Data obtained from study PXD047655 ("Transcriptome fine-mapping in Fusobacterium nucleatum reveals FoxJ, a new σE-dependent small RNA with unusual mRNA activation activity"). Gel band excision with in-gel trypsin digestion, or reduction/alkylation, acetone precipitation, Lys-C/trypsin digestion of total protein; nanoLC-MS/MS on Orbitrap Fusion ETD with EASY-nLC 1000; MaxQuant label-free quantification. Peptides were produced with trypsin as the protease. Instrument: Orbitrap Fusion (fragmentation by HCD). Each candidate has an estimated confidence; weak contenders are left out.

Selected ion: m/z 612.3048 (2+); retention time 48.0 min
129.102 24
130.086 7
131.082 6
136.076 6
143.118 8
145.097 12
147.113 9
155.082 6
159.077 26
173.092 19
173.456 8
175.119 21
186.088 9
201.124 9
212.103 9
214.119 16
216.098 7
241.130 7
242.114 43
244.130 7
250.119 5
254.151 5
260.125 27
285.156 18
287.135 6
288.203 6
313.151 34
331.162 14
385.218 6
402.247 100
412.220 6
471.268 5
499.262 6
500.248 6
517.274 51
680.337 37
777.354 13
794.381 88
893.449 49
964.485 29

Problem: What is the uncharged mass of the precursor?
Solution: Computed: 1222.595 Da. Method: (m/z − 1.00728) × 2.

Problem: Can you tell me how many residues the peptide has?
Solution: 11 residues.

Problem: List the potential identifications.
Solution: TGTAVNYN[Deamidated]NLR, 98%

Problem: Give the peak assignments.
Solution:
a2 131.08
Imm-Y 136.08
internal TA-CO 145.10
internal TA-H2O 155.08
b2 159.08
internal TA 173.09
y1 175.12
internal VN 214.12
b3-H2O 242.11
b3 260.13
internal AVN 285.16
y2 288.20
b4-H2O 313.15
b4 331.16
y3-NH3 385.22
y3 402.25
b5-H2O 412.22
y4-H2O 499.26
y4-NH3 500.25
y4 517.27
y5 680.34
y6-NH3 777.35
y6 794.38
y7 893.45
y8 964.49

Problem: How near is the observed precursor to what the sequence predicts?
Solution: Theory gives m/z 612.3044; the error is then +0.7 ppm.